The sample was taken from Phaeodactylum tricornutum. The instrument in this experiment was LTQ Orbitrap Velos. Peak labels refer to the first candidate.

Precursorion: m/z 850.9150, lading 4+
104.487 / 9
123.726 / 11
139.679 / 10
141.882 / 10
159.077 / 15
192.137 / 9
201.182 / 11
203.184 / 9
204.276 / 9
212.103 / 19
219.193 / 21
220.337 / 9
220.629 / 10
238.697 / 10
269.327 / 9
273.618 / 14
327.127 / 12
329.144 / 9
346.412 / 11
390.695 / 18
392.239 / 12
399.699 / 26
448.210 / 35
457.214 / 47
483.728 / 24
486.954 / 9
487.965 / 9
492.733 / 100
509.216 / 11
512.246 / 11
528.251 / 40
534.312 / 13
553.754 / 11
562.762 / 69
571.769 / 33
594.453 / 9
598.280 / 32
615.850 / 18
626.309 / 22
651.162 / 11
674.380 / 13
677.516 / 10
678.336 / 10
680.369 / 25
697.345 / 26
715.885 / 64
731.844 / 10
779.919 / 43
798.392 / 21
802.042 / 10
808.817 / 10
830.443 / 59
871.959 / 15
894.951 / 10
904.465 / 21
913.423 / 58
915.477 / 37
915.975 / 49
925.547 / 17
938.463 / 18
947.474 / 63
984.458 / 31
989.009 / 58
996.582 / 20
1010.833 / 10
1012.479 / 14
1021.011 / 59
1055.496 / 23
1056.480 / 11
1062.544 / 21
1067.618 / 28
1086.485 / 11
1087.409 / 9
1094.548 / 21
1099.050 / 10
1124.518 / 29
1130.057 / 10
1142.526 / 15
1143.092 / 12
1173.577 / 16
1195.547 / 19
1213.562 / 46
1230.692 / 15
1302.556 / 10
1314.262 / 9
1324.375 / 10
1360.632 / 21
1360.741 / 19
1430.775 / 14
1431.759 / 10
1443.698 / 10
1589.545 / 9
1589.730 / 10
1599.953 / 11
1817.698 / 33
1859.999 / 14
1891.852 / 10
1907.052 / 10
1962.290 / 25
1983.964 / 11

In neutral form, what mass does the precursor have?
3399.631 Da, calculated as (m/z − 1.00728) × 4.

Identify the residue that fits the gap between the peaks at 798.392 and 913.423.
A residue mass of 115.027, that of aspartate (D), matches the observed gap of 115.031.

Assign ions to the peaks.
y5 at 925.547, y6 at 996.582, y7 at 1067.618, y7 2+ at 534.312, y8 at 1230.692, y8 2+ at 615.850, y9 2+ at 680.369, y10 at 1430.775, y10 2+ at 715.885, y11 2+ at 779.919, y12 2+ at 830.443, y14 2+ at 947.474, y15 2+ at 1021.011, y16 2+ at 1094.548, y17 2+ at 1130.057, y18 2+ at 1173.577, b1 at 392.239, b3 at 626.309, b4 at 697.345, b5 at 798.392, b6 at 913.423, b7 at 984.458, b8 at 1055.496, b9 at 1142.526, b10 at 1213.562, b11 at 1360.632, y13-H2O 2+ at 894.951, y14-CH4SO 2+ at 915.477, y14-H2O 2+ at 938.463, y15-CH4SO 2+ at 989.009, y15-NH3 2+ at 1012.479, y16-CH4SO 2+ at 1062.544, b9-H2O at 1124.518, b10-H2O at 1195.547, b12-CH4SO at 1443.698, AS internal at 159.077, QAE internal at 329.144, y14-CH4SO 2+ 13C at 915.975, y10 13C at 1431.759

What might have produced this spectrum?
#1 (+304.21)-SSM(+15.99)ATDAASAFFSM(+15.99)TQAEYAAGNFK(+304.21)R (confidence 99%)

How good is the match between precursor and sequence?
Calculated m/z: 850.9154; error: -0.5 ppm.

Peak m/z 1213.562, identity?
At m/z 1213.562: b10, corresponding to the first 10 residues (SSMATDAASA), charge 1+.

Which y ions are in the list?
y5, y6, y7, y8, y9, y10, y11, y12, y14, y15, y16, y17 and y18.

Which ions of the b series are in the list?
b1, b3, b4, b5, b6, b7, b8, b9, b10 and b11.